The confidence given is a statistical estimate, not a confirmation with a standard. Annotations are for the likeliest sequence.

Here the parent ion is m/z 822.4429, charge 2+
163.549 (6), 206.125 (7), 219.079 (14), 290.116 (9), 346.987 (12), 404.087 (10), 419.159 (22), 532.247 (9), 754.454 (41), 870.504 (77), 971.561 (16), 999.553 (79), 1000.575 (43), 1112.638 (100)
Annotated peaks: 754.454 = y7, 999.553 = y10, 1112.638 = y11, 219.079 = b2, 290.116 = b3, 419.159 = b4, 532.247 = b5
Hits:
- M(+15.99)AAEILSGTPAAVQLR - 90%
Mods: oxidation on M1
Calculated mass: 1642.8712 Da
Bonds covered: 6 of 15
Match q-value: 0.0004
Protein match: Podocin (NPHS2, Q9NP85)
Observed mass: 1642.871 Da
Residues whose order the peaks leave open: M1-A2, S7-T9, P10-R16

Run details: Taxonomy: Homo sapiens. The sample: material: kidney glomeruli (laser-microdissected, FFPE biopsy); clinical group: membranous nephropathy. Proteins were subjected to digestion with trypsin. Mass spectrometer used: Q Exactive.